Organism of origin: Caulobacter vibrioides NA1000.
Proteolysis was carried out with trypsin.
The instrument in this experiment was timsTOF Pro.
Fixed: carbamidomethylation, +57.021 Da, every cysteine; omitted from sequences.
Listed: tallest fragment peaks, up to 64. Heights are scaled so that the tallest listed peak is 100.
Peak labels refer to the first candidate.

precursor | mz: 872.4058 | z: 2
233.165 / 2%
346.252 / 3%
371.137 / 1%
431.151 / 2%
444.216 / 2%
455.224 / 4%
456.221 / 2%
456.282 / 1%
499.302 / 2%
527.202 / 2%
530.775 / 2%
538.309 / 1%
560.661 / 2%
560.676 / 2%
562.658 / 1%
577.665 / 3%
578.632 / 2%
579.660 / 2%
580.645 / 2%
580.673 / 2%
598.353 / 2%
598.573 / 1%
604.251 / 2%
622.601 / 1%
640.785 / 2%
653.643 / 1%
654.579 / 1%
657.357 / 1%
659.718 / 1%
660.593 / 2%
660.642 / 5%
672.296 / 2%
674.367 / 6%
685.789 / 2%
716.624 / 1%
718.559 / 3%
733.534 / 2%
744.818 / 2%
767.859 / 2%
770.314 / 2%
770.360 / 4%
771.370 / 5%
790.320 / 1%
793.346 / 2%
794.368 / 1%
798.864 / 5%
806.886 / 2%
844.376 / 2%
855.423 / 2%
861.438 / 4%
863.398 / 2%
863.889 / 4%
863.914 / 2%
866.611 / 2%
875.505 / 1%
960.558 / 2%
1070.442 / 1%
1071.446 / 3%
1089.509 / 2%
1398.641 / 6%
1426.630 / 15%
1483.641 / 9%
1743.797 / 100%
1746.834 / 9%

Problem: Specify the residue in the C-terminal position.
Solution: Glutamate, E.

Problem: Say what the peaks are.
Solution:
y4+	455.22
y10+	1070.44
y11++	604.25
y12++	685.79
y13+	1483.64
b5+	674.37
b9+	1089.51
b12+	1426.63
b13++	770.36
b14++	798.86
y10-NH3++	527.20
a2+	233.17
a3+	346.25
a12+	1398.64
prec-H2O++	863.40
prec-NH3++	863.89
prec+	1743.80

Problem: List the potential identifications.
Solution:
1. FLLYHGENDAEHIGE | 99%

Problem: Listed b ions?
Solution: b5, b9, b12, b13 and b14.

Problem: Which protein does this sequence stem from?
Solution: 3-oxoacyl-ACP synthase (CCNA_00907, A0A0H3C839), residues 190 to 204.